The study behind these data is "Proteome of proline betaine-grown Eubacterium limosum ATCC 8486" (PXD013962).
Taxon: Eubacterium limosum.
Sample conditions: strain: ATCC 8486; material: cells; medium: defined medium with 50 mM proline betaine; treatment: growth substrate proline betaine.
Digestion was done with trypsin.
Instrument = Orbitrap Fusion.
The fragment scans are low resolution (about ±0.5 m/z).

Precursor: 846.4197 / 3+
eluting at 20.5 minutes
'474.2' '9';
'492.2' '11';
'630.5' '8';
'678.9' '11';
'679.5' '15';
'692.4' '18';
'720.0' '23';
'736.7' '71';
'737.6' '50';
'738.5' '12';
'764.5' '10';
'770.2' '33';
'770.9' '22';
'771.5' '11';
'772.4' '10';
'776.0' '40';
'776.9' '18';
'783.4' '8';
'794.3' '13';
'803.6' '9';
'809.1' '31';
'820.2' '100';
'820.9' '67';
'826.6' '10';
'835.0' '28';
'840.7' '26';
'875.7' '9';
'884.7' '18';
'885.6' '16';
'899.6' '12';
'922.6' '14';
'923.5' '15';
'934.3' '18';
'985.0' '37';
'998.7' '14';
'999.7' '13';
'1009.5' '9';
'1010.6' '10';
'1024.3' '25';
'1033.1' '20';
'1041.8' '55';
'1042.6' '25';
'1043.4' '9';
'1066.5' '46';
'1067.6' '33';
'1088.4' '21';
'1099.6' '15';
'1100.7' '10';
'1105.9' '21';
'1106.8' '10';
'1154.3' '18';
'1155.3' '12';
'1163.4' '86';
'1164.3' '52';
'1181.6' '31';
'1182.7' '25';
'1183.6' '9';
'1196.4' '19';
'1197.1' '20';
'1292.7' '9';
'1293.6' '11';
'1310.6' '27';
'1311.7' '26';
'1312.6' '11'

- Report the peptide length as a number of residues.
  Length: 23 residues.

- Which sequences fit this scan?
  IVDKNTVEVTKEDGSTETVETDK
Probability correct: 99%

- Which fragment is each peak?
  {"y4+": 492.2, "y6+": 692.4, "y8+": 922.6, "y9+": 1009.5, "y10+": 1066.5, "y11+": 1181.6, "y12+": 1310.6, "y13++": 720.0, "y15++": 820.2, "y16++": 884.7, "y17++": 934.3, "y19++": 1041.8, "y20++": 1105.9, "y21++": 1163.4, "y21+++": 776.0, "b8+": 899.6, "b9+": 998.7, "b10+": 1099.6, "b12++": 678.9, "b13++": 736.7, "b17++": 923.5, "b20++": 1088.4, "b22++": 1196.4, "parent-H2O+++": 840.7, "y10+ isotope": 1067.6, "b10+ isotope": 1100.7, "y11+ isotope": 1182.7, "y12+ isotope": 1311.7}

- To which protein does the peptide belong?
  Dihydrolipoyl dehydrogenase (lpd, A0A6N2YYR4), residues 113 to 135; it is shared, with other genes numbering 1.

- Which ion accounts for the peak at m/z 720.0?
  That's y13++ at m/z 720.0, in other words the last 13 residues (KEDGSTETVETDK), charge 2+.